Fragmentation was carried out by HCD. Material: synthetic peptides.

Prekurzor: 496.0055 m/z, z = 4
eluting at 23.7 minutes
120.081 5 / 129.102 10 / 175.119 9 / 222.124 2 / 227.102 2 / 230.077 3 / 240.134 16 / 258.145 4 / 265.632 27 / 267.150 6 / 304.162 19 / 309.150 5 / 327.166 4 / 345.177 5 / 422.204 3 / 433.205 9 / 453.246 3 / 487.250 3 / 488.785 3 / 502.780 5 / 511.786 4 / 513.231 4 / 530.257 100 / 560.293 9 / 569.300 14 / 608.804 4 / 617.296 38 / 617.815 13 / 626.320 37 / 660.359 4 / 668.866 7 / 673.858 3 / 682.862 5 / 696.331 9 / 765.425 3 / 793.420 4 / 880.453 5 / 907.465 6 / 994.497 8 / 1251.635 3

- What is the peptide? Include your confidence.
  EKSPVREPVDNLSPEER
Est. probability: 0.99

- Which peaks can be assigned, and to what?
  530.257 y4
626.320 b11++
265.632 y4++
304.162 y2
240.134 b2-H2O
569.300 b10++
433.205 y3
560.293 b10-H2O++
175.119 y1
345.177 b3
502.780 b9-H2O++
309.150 y5++
682.862 b12++
513.231 y4-NH3
511.786 b9++
258.145 b2
327.166 b3-H2O
453.246 b8-H2O++
230.077 internal DN
673.858 b12-H2O++
1251.635 b11
227.102 internal EP

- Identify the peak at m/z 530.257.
  The signal at m/z 530.257 is annotated y4: the last 4 residues (PEER), charge 1+.